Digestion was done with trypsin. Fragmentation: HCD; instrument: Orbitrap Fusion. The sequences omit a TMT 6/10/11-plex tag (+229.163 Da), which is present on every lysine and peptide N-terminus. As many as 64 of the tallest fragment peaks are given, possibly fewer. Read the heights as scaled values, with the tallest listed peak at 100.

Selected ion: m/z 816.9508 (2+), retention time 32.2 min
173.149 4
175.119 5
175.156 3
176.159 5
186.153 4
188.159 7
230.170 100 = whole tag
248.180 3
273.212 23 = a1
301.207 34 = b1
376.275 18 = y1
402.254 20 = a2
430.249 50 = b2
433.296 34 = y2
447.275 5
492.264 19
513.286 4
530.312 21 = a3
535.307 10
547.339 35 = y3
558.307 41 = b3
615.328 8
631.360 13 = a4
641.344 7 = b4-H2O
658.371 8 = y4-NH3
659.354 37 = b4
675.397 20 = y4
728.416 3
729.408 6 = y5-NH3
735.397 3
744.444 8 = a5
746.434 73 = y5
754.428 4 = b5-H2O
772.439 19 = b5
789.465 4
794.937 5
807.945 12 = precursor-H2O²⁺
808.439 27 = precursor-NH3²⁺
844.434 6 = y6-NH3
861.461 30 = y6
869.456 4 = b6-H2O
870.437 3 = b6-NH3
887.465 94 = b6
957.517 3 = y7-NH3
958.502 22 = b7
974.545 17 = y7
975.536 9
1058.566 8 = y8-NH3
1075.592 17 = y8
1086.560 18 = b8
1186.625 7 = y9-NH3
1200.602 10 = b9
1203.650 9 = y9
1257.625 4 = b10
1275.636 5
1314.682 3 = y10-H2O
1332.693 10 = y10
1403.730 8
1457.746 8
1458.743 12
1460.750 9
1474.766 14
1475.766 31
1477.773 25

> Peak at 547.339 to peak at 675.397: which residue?
Observed difference: 128.058. Matching residue: glutamine (Q). Residue mass: 128.059.

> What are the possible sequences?
AEQTLDAQNGK (secure, 99%)